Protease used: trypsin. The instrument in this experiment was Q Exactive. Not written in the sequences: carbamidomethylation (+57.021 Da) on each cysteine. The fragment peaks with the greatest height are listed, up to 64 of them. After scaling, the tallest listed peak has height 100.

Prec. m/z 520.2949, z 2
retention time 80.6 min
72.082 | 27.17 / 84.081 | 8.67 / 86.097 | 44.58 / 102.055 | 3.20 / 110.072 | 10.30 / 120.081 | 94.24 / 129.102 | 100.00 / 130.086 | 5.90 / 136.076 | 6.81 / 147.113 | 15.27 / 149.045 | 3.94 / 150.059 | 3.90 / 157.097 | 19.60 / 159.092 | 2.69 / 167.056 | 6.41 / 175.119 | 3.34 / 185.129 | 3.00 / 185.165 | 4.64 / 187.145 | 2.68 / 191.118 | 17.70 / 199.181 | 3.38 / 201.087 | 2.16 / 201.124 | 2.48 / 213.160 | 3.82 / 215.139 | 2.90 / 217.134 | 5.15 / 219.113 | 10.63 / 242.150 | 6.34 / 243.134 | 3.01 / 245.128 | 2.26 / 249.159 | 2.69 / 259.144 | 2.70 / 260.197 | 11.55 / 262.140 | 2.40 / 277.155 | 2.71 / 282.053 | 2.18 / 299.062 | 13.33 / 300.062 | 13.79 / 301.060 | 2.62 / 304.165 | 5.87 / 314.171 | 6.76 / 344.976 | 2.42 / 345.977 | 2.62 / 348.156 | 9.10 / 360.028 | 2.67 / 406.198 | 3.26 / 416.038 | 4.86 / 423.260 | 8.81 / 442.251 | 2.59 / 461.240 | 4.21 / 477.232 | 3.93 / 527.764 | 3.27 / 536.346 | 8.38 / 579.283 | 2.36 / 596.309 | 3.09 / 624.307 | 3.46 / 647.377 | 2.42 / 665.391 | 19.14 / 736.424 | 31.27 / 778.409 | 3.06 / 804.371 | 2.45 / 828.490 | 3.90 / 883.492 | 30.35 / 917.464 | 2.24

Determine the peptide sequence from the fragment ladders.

In neutral form, the 2+ precursor at m/z 520.2949 has a mass of 1038.575 Da.

y ladder, read from the C-terminal end, beginning with water plus a proton (19.018):
y1 147.113: +128.095 = K
y2 260.197: +113.084 = L/I
y3 423.260: +163.063 = Y
y4 536.346: +113.086 = L/I
y5 665.391: +129.045 = E
y6 736.424: +71.033 = A
y7 883.492: +147.068 = F
Step from the last y ion to MH+: 156.09 = maybe R, or G + V; order not shown

b ions in order from the N-terminus, measured from a proton (1.007):
b ion 157.097: +156.090 = maybe R, or G + V; order not shown
b ion 304.165: +147.068 = F

These steps get as far as [156.090]FAELYLK, leaving the gaps open. Leu and Ile weigh the same, so both are written L.

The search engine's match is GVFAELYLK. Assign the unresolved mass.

The gap of 156.090 is GV, calculated 156.090.
The peptide's calculated mass is 1038.575 Da.

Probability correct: 0.99
Fragment annotation: 129.102 = a_2+ | 120.081 = imm(F) | 86.097 = imm(L/I) | 736.424 = y_6+ | 883.492 = y_7+ | 72.082 = imm(V) | 157.097 = b_2+ | 665.391 = y_5+ | 191.118 = int. FA-CO | 147.113 = y_1+ | 260.197 = y_2+ | 219.113 = int. FA | 348.156 = int. FAE | 423.260 = y_3+ | 84.081 = imm(K-NH3) | 536.346 = y_4+ | 136.076 = imm(Y) | 314.171 = int. AEL | 130.086 = y_1-NH3+ | 304.165 = b_3+ | 461.240 = int. FAEL | 477.232 = int. AELY | 406.198 = int. ELY | 102.055 = imm(E) | 243.134 = int. EL | 215.139 = int. EL-CO | 277.155 = int. LY | 249.159 = int. LY-CO | 442.251 = y_7++ | 647.377 = y_5-H2O+ | 201.087 = int. AE